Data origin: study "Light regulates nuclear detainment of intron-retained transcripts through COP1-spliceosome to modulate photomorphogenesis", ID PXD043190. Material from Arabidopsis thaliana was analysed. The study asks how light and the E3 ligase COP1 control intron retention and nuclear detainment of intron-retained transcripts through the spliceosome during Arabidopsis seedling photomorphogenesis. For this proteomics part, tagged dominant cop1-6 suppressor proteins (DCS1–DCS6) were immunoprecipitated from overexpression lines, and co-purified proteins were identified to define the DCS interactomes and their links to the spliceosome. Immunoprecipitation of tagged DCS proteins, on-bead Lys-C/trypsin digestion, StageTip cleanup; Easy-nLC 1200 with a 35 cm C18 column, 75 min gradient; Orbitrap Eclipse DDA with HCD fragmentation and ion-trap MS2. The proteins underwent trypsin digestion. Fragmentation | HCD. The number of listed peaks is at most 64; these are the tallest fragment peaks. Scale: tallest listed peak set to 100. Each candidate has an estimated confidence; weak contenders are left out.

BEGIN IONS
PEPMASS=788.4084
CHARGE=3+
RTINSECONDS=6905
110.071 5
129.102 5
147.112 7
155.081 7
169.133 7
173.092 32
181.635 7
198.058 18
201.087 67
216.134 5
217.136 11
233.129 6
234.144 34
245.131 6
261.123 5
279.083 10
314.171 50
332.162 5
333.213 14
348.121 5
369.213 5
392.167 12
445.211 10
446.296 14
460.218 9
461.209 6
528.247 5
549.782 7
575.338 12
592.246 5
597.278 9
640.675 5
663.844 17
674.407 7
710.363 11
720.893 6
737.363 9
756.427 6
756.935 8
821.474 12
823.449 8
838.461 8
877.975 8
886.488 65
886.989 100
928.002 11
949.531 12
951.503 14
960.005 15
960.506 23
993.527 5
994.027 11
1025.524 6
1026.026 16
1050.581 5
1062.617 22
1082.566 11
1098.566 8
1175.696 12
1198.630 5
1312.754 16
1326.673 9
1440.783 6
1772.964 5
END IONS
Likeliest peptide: AELMM[Oxidation]PYAQHLLQFVELVSK
Conf.: high, 98%
Precursor mass error: -1.3 ppm
Share of listed intensity explained: 78%
Precursor neutral mass: 2362.203 Da
Annotated peaks: 886.989 [y15++ isotope], 201.087 [b2+], 886.488 [y15++], 314.171 [b3+], 234.144 [y2+], 173.092 [a2+], 960.506 [y16++ isotope], 1062.617 [y9+], 1312.754 [y11+], 960.005 [y16++], 446.296 [y4+], 333.213 [y3+], 949.531 [y8+], 575.338 [y5+], 1175.696 [y10+], 392.167 [LMM[Oxidation] internal], 821.474 [y7+], 994.027 [y17-CH4SO++ isotope], 928.002 [y16-CH4SO++], 217.136 [LM-CO internal], 710.363 [PYAQHL internal], 445.211 [b4+], 279.083 [MM[Oxidation] internal], 597.278 [PYAQH internal], 460.218 [PYAQ internal], 877.975 [y15-NH3++], 756.935 [y13++ isotope], 147.112 [y1+], 674.407 [y6+], 1025.524 [y17++], 233.129 [PY-CO internal], 245.131 [LM internal], 756.427 [y13++], 261.123 [PY internal], 129.102 [y1-H2O+], 592.246 [b5+], 110.071 [immonium H], 332.162 [PYA internal], 993.527 [y17-CH4SO++], 216.134 [y2-H2O+], 528.247 [b5-CH4SO+]